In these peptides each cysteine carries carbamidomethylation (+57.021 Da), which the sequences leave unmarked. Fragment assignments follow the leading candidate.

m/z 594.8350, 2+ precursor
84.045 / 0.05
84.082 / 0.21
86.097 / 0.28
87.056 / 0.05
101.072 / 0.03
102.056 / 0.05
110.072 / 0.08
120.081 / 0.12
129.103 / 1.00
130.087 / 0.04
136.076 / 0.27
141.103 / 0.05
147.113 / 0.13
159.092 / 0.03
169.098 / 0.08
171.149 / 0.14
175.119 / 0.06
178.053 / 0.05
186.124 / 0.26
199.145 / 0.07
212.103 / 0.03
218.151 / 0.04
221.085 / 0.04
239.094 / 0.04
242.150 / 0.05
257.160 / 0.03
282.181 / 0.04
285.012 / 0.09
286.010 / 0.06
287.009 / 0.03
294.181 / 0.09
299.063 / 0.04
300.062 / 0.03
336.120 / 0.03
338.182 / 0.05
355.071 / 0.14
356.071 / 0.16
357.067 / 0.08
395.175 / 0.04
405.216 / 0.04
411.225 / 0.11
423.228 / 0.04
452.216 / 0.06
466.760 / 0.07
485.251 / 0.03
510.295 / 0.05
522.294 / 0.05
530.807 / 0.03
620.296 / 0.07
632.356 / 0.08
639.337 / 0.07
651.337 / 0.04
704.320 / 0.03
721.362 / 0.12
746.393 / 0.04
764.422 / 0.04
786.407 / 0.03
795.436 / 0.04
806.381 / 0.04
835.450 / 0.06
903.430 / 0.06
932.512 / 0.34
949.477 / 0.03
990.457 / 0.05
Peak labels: 147.113 [y(1)] | 294.181 [y(2)] | 423.228 [y(3)] | 522.294 [y(4)] | 651.337 [y(5)] | 764.422 [y(6)] | 932.512 [y(8)] | 466.760 [y(8)++] | 530.807 [y(9)++] | 257.160 [b(3)] | 129.103 [y(1)-H2O] | 130.087 [y(1)-NH3] | 405.216 [y(3)-H2O] | 101.072 [a(2)] | 282.181 [internal PAI] | 411.225 [internal PAIE] | 510.295 [internal PAIEV] | 639.337 [internal PAIEVE] | 84.045 [Imm-E-H2O] | 84.082 [Imm-K-NH3] | 86.097 [Imm-L/I] | 102.056 [Imm-E] | 120.081 [Imm-F]
Ranking: {"AGKPAIEVEFK": "99%"}
Modified residues: none
Molecular formula: C55H89N13O16
Precursor mass error: +0.4 ppm
Explained intensity: 51%
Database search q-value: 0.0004
From protein: Uncharacterized protein (FUG_LOCUS258077, A0A2H3HNI4)
Organism: Gibberella zeae
Measured neutral mass: 1187.655 Da
Residues the ladder does not order: A1-G2, P4-A5

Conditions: The sample comes from Fusarium graminearum. Conditions of this sample: extract: stress granule-enriched fraction. Proteolysis was carried out with trypsin. The mass spectrometer was Q Exactive.